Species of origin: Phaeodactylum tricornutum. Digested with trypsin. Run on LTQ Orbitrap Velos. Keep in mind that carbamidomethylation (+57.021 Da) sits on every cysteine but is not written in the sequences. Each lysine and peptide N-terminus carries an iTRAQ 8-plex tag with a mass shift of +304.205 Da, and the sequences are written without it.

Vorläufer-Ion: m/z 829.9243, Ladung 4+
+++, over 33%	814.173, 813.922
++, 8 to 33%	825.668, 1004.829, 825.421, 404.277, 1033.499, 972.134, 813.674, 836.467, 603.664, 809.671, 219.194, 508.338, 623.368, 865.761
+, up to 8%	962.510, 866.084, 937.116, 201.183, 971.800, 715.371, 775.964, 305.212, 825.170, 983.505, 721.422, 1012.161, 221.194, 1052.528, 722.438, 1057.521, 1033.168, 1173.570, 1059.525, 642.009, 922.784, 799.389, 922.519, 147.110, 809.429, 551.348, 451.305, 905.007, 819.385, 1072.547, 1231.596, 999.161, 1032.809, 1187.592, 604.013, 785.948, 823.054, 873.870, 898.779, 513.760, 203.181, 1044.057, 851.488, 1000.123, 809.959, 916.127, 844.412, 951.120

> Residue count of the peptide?
Residue count: 22.

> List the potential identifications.
VFGM[+15.9949]TSTEGYDHTESKAEVDGK, very high

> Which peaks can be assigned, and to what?
814.173 precursor-CH4SO^4 isotope; 813.922 precursor-CH4SO^4; 825.668 precursor-NH3^4; 825.421 precursor-H2O^4; 404.277 b1; 972.134 y21^3 isotope; 836.467 y10^2; 603.664 y11^3; 508.338 y2; 623.368 y3; 865.761 b18^3; 962.510 y12^2; 937.116 b20^3; 971.800 y21^3; 715.371 y14^3; 305.212 whole tag; 721.422 y8^2; 722.438 y4; 1173.570 b8; 642.009 y12^3; 922.784 y20^3; 922.519 y6; 551.348 b2; 905.007 y11^2; 1072.547 y14^2; 1187.592 y16^2; 785.948 y9^2; 898.779 b19^3; 1044.057 y13^2; 851.488 y5